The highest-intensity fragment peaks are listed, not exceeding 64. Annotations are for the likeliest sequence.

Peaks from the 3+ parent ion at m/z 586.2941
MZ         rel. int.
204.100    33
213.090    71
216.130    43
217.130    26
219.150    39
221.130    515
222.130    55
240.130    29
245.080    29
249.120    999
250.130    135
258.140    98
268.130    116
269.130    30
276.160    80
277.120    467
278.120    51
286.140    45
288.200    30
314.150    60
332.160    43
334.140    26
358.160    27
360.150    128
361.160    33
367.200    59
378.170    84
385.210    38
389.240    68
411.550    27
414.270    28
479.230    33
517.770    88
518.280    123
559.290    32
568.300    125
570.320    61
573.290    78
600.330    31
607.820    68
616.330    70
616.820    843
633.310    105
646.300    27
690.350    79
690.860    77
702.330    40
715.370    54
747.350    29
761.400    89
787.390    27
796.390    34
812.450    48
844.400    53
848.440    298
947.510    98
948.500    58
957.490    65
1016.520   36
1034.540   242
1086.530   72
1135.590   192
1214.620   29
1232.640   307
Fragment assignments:
245.080 → int(DE)
249.120 → a2+
258.140 → y2-H2O+
268.130 → int(PTS-H2O)
276.160 → y2+
277.120 → b2+
286.140 → int(PTS)
358.160 → int(DEL)
360.150 → b3-H2O+
378.170 → b3+
385.210 → int(PTSV)
389.240 → y3+
517.770 → y9++
518.280 → y4+
559.290 → y10-H2O++
568.300 → y10++
607.820 → y11-H2O++
616.820 → y11++
633.310 → y5+
690.350 → y12++
761.400 → y6+
796.390 → y14-H2O++
848.440 → y7+
947.510 → y8+
1016.520 → y9-H2O+
1034.540 → y9+
1135.590 → y10+
1214.620 → y11-H2O+
1232.640 → y11+
Best candidate: FETFPTSVSKDELEK [99%]
Modified residues: none
Calculated mass: 1755.8567 Da
Mass error: +2.1 ppm
Explained intensity: 70%
Residues whose order the peaks leave open: F1-E2, E14-K15

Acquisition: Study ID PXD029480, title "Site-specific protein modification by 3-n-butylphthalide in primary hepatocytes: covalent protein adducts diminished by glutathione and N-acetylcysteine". Sample: Rattus norvegicus. Protein digestion was performed with trypsin. Analysis was carried out on Q Exactive HF-X.